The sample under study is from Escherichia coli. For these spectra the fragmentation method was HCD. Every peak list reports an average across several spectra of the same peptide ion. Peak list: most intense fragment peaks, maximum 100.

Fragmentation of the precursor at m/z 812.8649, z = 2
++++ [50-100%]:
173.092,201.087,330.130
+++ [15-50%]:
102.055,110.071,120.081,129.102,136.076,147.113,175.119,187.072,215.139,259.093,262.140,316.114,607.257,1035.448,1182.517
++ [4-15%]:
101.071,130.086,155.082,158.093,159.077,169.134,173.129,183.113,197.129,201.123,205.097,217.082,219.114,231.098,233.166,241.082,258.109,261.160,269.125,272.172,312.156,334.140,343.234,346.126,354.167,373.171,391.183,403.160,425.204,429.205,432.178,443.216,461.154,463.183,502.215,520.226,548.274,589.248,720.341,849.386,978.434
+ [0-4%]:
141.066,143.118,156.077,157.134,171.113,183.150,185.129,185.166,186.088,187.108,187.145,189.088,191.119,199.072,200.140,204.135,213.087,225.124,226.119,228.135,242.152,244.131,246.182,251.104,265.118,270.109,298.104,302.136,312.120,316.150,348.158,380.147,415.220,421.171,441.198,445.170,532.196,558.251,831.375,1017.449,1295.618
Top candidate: AEELFGEEISEEDK, secure
Bonds covered: 12 of 13; Protein match: Hexose-6-phosphate:phosphate antiporter (uhpT, P0AGC0); Protein's organism: Escherichia coli; Order not fixed by the main ion series: A1-E2
What each peak is: 102.06 imm. E | 120.08 imm. F | 129.10 y1-H2O | 130.09 y1-NH3 | 147.11 y1 | 159.08 int(GE-CO) | 173.09 a2 | 173.13 int(IS-CO) | 183.11 int(IS-H2O) | 187.07 int(GE) | 189.09 int(SE-CO) | 199.07 int(SE-H2O) | 201.09 b2 | 201.12 int(IS) | 205.10 int(FG) | 217.08 int(SE) | 231.10 int(EE-CO) | 233.17 int(LF-CO) | 241.08 int(EE-H2O) | 244.13 y2-H2O | 259.09 int(EE) | 261.16 int(LF) | 262.14 y2 | 298.10 int(GEE-H2O) | 302.14 a3 | 312.12 b3-H2O | 316.11 int(GEE) | 330.13 b3 | 334.14 int(FGE) | 346.13 int(SEE) | 373.17 y3-H2O | 391.18 y3 | 415.22 a4 | 429.21 int(GEEI) | 443.22 b4 | 461.15 int(SEED) | 463.18 int(FGEE) | 502.22 y4-H2O | 520.23 y4 | 589.25 y5-H2O | 607.26 y5 | 720.34 y6 | 831.38 y7-H2O | 849.39 y7 | 978.43 y8 | 1035.45 y9 | 1182.52 y10